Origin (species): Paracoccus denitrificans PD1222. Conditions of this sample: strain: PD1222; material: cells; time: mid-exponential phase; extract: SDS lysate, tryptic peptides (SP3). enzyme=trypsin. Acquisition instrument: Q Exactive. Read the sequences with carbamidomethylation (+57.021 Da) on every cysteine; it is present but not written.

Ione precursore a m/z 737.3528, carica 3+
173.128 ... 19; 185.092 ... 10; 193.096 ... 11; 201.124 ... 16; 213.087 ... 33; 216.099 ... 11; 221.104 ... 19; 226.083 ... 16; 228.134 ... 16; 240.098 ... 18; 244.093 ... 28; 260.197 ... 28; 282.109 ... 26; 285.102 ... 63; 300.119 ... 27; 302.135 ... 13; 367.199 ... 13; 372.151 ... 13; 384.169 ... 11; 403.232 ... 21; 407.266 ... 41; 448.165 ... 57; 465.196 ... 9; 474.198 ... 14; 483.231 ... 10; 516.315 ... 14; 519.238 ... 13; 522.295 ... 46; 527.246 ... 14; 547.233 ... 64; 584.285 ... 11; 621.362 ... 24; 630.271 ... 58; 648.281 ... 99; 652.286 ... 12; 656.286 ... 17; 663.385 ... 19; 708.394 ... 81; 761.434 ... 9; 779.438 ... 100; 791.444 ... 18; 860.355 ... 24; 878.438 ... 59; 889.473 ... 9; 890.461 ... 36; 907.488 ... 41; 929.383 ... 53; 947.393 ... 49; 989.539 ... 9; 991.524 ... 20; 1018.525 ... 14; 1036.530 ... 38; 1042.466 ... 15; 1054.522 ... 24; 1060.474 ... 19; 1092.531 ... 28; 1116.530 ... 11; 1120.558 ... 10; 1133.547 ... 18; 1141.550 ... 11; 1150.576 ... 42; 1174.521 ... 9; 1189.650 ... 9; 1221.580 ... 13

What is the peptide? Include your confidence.
M[+15.9949]HYVTPDSLNEQASVDFLK (99%)

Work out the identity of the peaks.
779.438 [y7], 648.281 [b5], 708.394 [y6], 547.233 [b4], 285.102 [b2], 630.271 [b5-H2O], 448.165 [b3], 929.383 [b8-H2O], 947.393 [b8], 522.295 [y4], 1150.576 [y10], 407.266 [y3], 907.488 [y8], 1036.530 [y9], 890.461 [y8-NH3], 213.087 [int. PD], 244.093 [int. NE], 260.197 [y2], 300.119 [int. PDS], 282.109 [int. PDS-H2O], 621.362 [y5], 860.355 [b7], 1060.474 [b9], 221.104 [b2-CH4SO], 173.128 [int. VT-CO], 1133.547 [y10-NH3], 656.286 [int. PDSLNE], 226.083 [int. NE-H2O], 228.134 [int. LN], 201.124 [int. VT], 1042.466 [b9-H2O], 1018.525 [y9-H2O], 474.198 [b8²⁺], 527.246 [int. PDSLN], 372.151 [int. NEQ], 302.135 [int. SVD], 519.238 [a4], 652.286 [b11²⁺], 384.169 [b3-CH4SO], 216.099 [int. NE-CO], 584.285 [b5-CH4SO], 185.092 [int. PD-CO], 1174.521 [b10], 465.196 [b8-H2O²⁺], 889.473 [y8-H2O]